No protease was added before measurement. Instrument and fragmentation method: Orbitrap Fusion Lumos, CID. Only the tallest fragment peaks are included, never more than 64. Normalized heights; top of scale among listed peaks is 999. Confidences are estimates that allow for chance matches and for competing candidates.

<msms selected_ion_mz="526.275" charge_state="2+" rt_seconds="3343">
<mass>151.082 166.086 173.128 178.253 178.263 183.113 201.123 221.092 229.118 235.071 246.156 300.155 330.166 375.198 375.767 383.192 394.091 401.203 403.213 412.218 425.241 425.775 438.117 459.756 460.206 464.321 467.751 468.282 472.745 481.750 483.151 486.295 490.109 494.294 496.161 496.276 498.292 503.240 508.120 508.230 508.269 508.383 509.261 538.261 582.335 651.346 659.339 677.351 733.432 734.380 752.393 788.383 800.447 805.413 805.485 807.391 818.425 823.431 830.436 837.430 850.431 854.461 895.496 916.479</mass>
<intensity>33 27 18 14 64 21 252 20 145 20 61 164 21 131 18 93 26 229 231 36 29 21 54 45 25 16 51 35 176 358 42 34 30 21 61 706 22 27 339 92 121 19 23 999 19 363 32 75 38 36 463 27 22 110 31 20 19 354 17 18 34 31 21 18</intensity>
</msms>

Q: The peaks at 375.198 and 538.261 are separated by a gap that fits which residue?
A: That is a gap of 163.063, so it matches tyrosine (Y) (residue mass 163.063).

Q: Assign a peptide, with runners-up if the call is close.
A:
#1 DLATIYERA | secure

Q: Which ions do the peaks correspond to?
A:
- 538.261: y4
- 496.276: b5-H2O
- 752.393: y6
- 651.346: y5
- 481.750: b8^2+
- 823.431: y7
- 201.123: a2
- 403.213: y7-H2O^2+
- 401.203: b4
- 472.745: b8-H2O^2+
- 300.155: b3
- 229.118: b2
- 375.198: y3
- 805.413: y7-H2O
- 383.192: b4-H2O
- 677.351: b6
- 246.156: y2
- 459.756: y8-H2O^2+
- 412.218: y7^2+
- 734.380: y6-H2O
- 659.339: b6-H2O
- 788.383: b7-H2O

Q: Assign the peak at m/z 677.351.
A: m/z 677.351 is identified as b6, representing the first 6 residues (DLATIY), charge 1+.

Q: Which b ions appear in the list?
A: b2, b3, b4, b6 and b8.